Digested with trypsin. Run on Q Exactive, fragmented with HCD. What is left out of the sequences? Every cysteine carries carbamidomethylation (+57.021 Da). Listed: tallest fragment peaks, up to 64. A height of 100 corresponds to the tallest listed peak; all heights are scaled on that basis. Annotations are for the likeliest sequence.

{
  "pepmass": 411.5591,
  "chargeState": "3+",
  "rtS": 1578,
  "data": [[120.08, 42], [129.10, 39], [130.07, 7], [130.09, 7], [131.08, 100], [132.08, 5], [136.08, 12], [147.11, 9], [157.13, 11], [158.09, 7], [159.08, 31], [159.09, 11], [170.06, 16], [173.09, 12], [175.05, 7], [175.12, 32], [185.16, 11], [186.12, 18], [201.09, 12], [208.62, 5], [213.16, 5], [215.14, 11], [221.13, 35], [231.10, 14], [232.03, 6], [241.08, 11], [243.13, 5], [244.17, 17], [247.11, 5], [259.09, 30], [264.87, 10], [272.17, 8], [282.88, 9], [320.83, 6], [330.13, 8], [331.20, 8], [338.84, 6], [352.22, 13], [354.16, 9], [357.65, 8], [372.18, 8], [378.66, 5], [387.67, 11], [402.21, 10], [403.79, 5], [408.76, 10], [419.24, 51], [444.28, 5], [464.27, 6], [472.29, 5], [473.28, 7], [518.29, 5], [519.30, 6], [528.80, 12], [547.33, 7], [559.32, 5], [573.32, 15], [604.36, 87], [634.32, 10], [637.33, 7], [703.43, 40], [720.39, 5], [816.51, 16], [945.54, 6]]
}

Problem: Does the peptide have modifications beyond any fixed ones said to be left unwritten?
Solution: None to report.

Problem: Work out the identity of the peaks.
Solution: 175.12 is y1 +R, 419.24 is y3 +PF, 547.33 is y4 +K, 604.36 is y5 +G, 703.43 is y6 +V, 352.22 is y6++, 816.51 is y7 +L, 408.76 is y7++, 945.54 is y8 +E, 473.28 is y8++, 573.32 is y10++ +AE, 159.08 is b2 +SA, 158.09 is y1-NH3, 402.21 is y3-NH3, 464.27 is y8-H2O++, 528.80 is y9-H2O++, 131.08 is a2, 173.09 is int AE-CO, 185.16 is int LV-CO, 186.12 is int GK, 201.09 is int AE, 213.16 is int LV, 215.14 is int EL-CO, 231.10 is int EE-CO, 241.08 is int EE-H2O, 243.13 is int EL, 259.09 is int EE, 330.13 is int AEE, 354.16 is int EEL-H2O, 372.18 is int EEL, 120.08 is immonium F

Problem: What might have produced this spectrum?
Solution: SAEELVGKPFR (prob. 99%)

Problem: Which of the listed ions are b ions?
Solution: b2.

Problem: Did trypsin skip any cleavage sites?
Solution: Zero.